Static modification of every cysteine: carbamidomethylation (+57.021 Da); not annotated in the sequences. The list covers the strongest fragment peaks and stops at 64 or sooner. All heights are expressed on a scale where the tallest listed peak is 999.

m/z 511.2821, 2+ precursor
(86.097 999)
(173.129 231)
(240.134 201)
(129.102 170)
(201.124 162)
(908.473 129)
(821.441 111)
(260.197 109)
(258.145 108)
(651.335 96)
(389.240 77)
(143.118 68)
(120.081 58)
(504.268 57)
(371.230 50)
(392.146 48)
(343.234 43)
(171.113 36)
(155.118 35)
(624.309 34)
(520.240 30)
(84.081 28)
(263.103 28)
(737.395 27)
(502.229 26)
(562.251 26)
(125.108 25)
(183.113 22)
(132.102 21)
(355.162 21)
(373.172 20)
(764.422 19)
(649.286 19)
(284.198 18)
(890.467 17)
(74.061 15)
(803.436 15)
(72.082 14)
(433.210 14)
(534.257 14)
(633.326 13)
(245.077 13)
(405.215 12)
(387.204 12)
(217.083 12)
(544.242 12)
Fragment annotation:
- y1 +I, 132.102
- y2 +K, 260.197
- y3 +E, 389.240
- y4 +D, 504.268
- y5 +F, 651.335
- y6 +L, 764.422
- y7 +G, 821.441
- y8 +S, 908.473
- b2 +LS, 201.124
- b3 +G, 258.145
- b4 +L, 371.230
- b6 +FD, 633.326
- b8 +EK, 890.467
- y7-H2O, 803.436
- b2-H2O, 183.113
- b3-H2O, 240.134
- a2, 173.129
- a4, 343.234
- int. GL-CO, 143.118
- int. GL, 171.113
- int. DE-CO, 217.083
- int. DE, 245.077
- int. FD, 263.103
- int. DEK-H2O, 355.162
- int. DEK, 373.172
- int. FDE, 392.146
- int. SGLF, 405.215
- int. GLFD, 433.210
- int. FDEK, 520.240
- immonium K-NH3, 84.081
- immonium L/I, 86.097
- immonium F, 120.081
Peptide call: LSGLFDEKI, very high
Modifications: none
Calculated monoisotopic mass: 1020.5492 Da
Mass error: +0.5 ppm
Matched intensity: 87%
Bonds covered: 8 of 8
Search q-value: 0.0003
Taxon: Synechocystis sp.
Observed mass: 1020.550 Da

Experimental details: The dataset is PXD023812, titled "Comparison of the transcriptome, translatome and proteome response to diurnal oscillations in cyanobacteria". Sample from Synechocystis sp. PCC 6803 substr. GT-I. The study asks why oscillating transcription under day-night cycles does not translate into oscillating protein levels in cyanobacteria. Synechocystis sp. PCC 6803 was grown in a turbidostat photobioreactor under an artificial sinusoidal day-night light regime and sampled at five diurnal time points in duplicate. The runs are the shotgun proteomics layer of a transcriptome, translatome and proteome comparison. Recorded for this sample: strain: PCC 6803 substrain GT-I; material: cells; medium: BG-11; setting: turbidostat photobioreactor, artificial day-night light regime, 7% CO2. Enzyme used for proteolysis: trypsin. Instrument: Q Exactive HF (fragmentation by HCD).